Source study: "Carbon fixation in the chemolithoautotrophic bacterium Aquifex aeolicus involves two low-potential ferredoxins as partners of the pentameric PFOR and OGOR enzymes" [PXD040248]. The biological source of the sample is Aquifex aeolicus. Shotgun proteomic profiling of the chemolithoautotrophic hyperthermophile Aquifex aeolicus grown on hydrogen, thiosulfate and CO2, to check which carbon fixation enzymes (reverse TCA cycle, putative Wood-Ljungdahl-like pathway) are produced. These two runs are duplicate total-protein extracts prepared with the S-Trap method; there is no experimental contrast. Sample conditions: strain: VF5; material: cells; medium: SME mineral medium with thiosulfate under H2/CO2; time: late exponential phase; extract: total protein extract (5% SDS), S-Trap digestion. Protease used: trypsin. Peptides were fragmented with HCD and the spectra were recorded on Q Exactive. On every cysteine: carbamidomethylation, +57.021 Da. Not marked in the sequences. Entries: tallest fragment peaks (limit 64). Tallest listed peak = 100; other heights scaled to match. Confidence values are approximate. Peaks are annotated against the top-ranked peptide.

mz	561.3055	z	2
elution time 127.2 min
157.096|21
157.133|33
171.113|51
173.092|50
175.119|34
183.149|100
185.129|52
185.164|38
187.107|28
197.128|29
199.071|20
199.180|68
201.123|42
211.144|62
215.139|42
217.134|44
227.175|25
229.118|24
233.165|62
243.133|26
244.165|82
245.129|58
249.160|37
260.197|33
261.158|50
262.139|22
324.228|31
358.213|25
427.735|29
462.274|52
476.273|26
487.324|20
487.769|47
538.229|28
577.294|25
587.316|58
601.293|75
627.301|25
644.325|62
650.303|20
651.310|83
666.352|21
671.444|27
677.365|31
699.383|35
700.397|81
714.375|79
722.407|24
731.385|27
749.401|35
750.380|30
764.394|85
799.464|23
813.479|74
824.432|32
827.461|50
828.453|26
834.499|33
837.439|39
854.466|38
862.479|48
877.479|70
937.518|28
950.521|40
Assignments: 175.119 is y1 +R | 538.229 is y4 +ESM(+15.99) | 651.310 is y5 +L | 764.394 is y6 +L | 877.479 is y7 +L | 487.769 is y8++ +P | 245.129 is b2 +FP | 358.213 is b3 +L | 587.316 is y5-CH4SO | 700.397 is y6-CH4SO | 813.479 is y7-CH4SO | 217.134 is a2
Proposed peptides: {"FPLLLESM(+15.99)R": 0.99}
Mods: oxidation on M8
Formula: C51H84N12O14S
Theoretical neutral mass: 1120.5951 Da
Mass error: +1.2 ppm
Protein match: DUF505 domain-containing protein (aq_752, O66955)
Position in protein: 182-190
Protein's organism: Aquifex aeolicus
Precursor neutral mass: 1120.596 Da
Stretches of unproven order: E6-M8